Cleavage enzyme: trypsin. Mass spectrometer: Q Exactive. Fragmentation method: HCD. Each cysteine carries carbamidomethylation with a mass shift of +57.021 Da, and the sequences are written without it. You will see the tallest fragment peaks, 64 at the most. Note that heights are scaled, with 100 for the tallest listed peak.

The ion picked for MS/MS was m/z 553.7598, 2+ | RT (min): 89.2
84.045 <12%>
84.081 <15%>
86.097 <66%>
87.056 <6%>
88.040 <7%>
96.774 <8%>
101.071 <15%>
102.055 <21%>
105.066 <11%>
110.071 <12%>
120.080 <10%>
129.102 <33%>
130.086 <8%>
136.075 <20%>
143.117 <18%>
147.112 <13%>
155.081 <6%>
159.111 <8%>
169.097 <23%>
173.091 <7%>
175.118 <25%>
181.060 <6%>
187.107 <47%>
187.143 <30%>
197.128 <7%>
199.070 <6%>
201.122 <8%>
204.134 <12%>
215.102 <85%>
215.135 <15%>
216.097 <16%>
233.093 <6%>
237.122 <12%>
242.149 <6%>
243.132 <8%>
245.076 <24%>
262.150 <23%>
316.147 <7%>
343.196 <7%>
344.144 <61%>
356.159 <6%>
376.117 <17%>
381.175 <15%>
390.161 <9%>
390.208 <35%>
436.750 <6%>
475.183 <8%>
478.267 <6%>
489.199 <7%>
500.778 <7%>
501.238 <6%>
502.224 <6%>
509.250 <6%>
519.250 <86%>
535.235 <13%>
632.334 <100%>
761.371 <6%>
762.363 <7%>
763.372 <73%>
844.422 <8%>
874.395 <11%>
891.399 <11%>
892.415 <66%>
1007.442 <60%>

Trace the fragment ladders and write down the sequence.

Neutral mass 1105.505 Da (precursor m/z 553.7598, 2+).

y ladder (C-terminus first), start = water + proton (19.018):
y1 175.118: +156.100 = R
y2 262.150: +87.032 = S
y3 390.208: +128.058 = Q
y4 519.250: +129.042 = E
y5 632.334: +113.084 = L/I
y6 763.372: +131.038 = M
y7 892.415: +129.043 = E
y8 1007.442: +115.027 = D
The whole peptide (MH+) lies 99.07 above the last y ion, matching V

Start at 1.007 (a proton) and follow the b series from the N-terminus:
b2 215.102: +214.095 = possibly D + V
b3 344.144: +129.042 = E
b4 475.183: +131.039 = M

The matched peptide reads VDEMLEQSR and has a calculated mass of 1105.507 Da. These steps cannot tell L from I.

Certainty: almost certain
Peak annotations:
* 84.045 = E-H2O immonium
* 86.097 = L/I immonium
* 88.040 = D immonium
* 101.071 = Q immonium
* 102.055 = E immonium
* 175.118 = y1
* 187.107 = a2
* 215.102 = b2
* 216.097 = internal QS
* 243.132 = internal LE
* 245.076 = internal DE
* 262.150 = y2
* 316.147 = a3
* 344.144 = b3
* 376.117 = internal DEM
* 390.208 = y3
* 475.183 = b4
* 489.199 = internal DEML
* 501.238 = y4-H2O
* 502.224 = y4-NH3
* 519.250 = y4
* 632.334 = y5
* 763.372 = y6
* 892.415 = y7
* 1007.442 = y8